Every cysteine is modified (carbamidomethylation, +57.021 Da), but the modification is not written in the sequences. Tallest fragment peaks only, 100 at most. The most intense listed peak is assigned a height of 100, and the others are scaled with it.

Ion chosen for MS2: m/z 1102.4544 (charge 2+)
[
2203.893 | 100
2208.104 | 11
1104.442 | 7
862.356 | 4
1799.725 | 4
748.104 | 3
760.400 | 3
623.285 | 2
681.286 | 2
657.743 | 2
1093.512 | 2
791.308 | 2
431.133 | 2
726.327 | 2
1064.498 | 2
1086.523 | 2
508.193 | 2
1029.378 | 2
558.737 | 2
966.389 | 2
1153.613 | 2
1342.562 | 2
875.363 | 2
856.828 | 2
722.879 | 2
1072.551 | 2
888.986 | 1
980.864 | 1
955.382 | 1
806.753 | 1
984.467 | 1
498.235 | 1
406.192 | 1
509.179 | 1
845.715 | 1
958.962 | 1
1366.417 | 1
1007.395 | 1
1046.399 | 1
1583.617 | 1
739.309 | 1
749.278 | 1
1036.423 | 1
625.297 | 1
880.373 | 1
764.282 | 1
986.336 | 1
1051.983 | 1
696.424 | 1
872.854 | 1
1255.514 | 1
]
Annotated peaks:
b3: 406.192
y5: 623.285
b13^2: 791.308
b14^2: 856.828
b7: 862.356
y7: 880.373
y16-H2O^2: 955.382
b17^2: 1029.378
b9: 1036.423
y10: 1255.514
y11: 1342.562
precursor: 2203.893
Candidates, best first:
1. IYEGMMHSSCQQEMMDVK (high, 90%)
Monoisotopic mass: 2202.8876 Da
Precursor mass error: +3.0 ppm
Protein: Acyl-protein thioesterase 1 (Lypla1, P97823)
Measured neutral mass: 2202.894 Da

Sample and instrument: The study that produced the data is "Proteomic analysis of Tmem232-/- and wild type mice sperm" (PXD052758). Species sampled: Mus musculus. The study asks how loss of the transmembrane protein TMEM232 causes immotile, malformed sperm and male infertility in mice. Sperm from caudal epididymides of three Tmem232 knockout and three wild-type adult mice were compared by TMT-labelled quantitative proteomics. The sample was digested using trypsin. The experiment used timsTOF Pro as its mass spectrometer. Fragments with a clear isotope pattern were recalculated as singly charged ions.